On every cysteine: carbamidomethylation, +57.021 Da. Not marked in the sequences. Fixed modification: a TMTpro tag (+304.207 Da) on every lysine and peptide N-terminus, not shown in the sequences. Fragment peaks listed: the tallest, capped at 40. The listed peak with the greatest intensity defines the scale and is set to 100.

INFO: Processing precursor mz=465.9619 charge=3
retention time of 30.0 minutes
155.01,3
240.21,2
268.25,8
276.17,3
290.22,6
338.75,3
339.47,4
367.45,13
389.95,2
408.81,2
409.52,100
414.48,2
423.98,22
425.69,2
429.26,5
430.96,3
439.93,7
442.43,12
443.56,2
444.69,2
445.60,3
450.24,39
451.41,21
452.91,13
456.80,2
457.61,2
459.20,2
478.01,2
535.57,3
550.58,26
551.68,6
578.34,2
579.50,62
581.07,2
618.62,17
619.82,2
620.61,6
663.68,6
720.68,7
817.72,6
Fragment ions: 550.58 y2 +VK; 663.68 y3 +I; 720.68 y4 +G; 817.72 y5 +P; 409.52 y5++; 442.43 b1 +H; 579.50 b2 +H; 367.45 b4++ +PG; 423.98 b5++ +I; 414.48 a1; 443.56 b1 isotope; 551.68 y2 isotope
Best candidate: HHPGIVK
Estimated confidence: firm, 99%
Modifications: only the fixed ones; Calculated mass: 1394.8643 Da; Matched intensity: 61%; Backbone bonds with an ion: 5 of 6; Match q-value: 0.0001; Organism: Mus musculus; Measured neutral mass: 1394.864 Da

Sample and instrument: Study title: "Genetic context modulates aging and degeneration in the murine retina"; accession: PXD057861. The sample originates from Mus musculus. The enzyme used for digestion was trypsin. These are CID spectra acquired on Orbitrap Eclipse. MS2 resolution: low (0.5 m/z tolerance).